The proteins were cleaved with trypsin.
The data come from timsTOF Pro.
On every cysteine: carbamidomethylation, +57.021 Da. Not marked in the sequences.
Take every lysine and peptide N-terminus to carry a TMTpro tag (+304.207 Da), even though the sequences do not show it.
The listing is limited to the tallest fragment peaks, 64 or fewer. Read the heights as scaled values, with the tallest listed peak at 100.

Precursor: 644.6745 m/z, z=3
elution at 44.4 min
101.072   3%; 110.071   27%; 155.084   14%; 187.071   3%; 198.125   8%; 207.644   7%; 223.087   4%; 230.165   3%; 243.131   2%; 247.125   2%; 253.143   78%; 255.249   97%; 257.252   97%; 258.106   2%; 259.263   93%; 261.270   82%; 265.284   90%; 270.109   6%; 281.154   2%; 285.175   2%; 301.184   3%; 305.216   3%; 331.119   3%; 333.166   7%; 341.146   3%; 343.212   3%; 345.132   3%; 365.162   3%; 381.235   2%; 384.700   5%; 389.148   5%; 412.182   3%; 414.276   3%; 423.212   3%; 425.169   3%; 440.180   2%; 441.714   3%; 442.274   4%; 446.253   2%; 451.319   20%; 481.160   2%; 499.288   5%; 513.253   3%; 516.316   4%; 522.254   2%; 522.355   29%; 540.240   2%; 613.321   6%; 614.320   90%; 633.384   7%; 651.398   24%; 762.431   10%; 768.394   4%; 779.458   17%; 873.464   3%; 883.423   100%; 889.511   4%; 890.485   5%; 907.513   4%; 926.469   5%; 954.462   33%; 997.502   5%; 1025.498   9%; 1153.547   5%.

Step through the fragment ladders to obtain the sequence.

Neutral mass 1931.002 Da (precursor m/z 644.6745, 3+).

In the y series, reading runs from the C-terminus and begins at water plus a proton (19.018):
y1 451.319: +432.301 = K(+304.21)
y2 522.355: +71.036 = A
y3 651.398: +129.043 = E
y4 779.458: +128.060 = Q
y5 907.513: +128.055 = Q
Intact peptide (MH+) less the final y ion: 1024.50 = an open gap

b ladder as read from the N-terminus, with a proton (1.007) as the base:
b1 442.274: +441.267 = H with the terminal +304.21
b2 499.288: +57.014 = G
b3 614.320: +115.032 = D
b5 768.394: +154.074 = a gap, perhaps G + P
b6 883.423: +115.029 = D
b7 954.462: +71.039 = A
b8 1025.498: +71.036 = A
b9 1153.547: +128.049 = Q

These steps get as far as HGD<154.074>DAAQQEAK, leaving the gaps open.

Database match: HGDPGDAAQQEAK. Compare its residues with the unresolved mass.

154.074: PG, 154.074 by calculation
Total: 1930.999 Da calculated, 1931.002 Da from the precursor.

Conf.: secure
Matched peaks: 101.07 [immonium Q]; 110.07 [immonium H]; 258.11 [internal-DAA]; 270.11 [internal-GDP]; 305.22 [whole tag]; 341.15 [internal-PGDA]; 384.70 [b5²⁺]; 412.18 [internal-PGDAA]; 414.28 [a1]; 442.27 [b1]; 451.32 [y1]; 499.29 [b2]; 513.25 [b8²⁺]; 522.36 [y2]; 540.24 [internal-PGDAAQ]; 614.32 [b3]; 633.38 [y3-H2O]; 651.40 [y3]; 762.43 [y4-NH3]; 768.39 [b5]; 779.46 [y4]; 883.42 [b6]; 889.51 [y5-H2O]; 890.49 [y5-NH3]; 907.51 [y5]; 926.47 [a7]; 954.46 [b7]; 997.50 [a8]; 1025.50 [b8]; 1153.55 [b9]